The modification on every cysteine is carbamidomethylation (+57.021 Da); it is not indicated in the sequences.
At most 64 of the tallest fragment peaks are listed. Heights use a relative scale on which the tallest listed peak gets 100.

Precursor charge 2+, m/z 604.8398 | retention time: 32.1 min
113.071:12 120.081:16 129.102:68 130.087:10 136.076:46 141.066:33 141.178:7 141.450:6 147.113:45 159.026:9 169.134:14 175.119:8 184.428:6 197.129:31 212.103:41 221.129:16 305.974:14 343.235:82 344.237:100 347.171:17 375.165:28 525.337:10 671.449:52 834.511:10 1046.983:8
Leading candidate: [+26.0157]-GGAYYPVTVKK
Confidence: favoured
Alternatives: nothing close
Fragment ions: 113.071 -> a2, 129.102 -> y1-H2O, 130.087 -> y1-NH3, 136.076 -> immonium Y, 141.066 -> b2, 147.113 -> y1, 169.134 -> int. PV-CO, 197.129 -> int. PV, 212.103 -> b3, 347.171 -> a4, 375.165 -> b4, 525.337 -> int. PVTVK, 671.449 -> y6, 834.511 -> y7

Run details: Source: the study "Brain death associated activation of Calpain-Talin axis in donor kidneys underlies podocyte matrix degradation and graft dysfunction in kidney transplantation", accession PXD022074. This one is from Homo sapiens. The sample: run type: fraction series; material: kidney cortex biopsy, pooled; fraction: gel slice 12. Protease: trypsin. Instrument = Q Exactive HF.